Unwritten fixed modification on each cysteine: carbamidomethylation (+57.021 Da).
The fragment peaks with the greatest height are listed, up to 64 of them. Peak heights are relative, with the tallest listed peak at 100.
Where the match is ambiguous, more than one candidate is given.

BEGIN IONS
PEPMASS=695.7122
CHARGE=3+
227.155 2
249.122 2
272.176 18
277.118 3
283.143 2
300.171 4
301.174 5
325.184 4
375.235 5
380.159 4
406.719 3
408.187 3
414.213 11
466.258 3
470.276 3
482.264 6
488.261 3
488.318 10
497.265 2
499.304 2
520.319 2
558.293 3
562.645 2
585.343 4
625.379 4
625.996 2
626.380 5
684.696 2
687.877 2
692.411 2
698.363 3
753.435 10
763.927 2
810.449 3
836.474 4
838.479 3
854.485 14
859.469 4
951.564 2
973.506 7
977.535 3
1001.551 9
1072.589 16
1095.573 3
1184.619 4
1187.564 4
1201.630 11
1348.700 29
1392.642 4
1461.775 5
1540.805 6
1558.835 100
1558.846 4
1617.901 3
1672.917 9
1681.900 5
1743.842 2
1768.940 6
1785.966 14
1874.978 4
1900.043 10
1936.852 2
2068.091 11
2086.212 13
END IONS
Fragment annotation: y13+ (1558.835) | y11+ (1348.700) | a2+ (272.176) | y9+ (1072.589) | y15+ (1785.966) | y7+ (854.485) | y10+ (1201.630) | b3+ (414.213) | y6+ (753.435) | y4+ (488.318) | y8+ (1001.551) | y15-NH3+ (1768.940) | y12+ (1461.775) | y3+ (375.235) | y5+ (625.379) | b2+ (300.171) | internal NLP (325.184) | internal PLFEA (558.293) | internal FE (277.118) | internal FT (249.122)
Suggested sequence: WLNLPLFEAFTQHLLSR, 0.99
Modified residues: none
Chemical formula: C100H149N25O24
Calculated mass: 2084.1207 Da
Precursor error: -2.9 ppm
Explained intensity: 61%
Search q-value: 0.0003
Source protein: FAST kinase domain-containing protein 4 (Tbrg4, Q91YM4)
Location: 342-358
Organism: Mus musculus
Neutral mass: 2084.115 Da
Stretches of unproven order: W1-L2, L15-R17

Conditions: Species: Mus musculus. The sample: treatment: proximity-dependent biotinylation of Lima1 interactors; extract: anti-biotin antibody enrichment of biotinylated peptides. Enzyme used for proteolysis: trypsin. The instrument used was timsTOF Pro. Note that fragments of known charge are reported as if singly charged.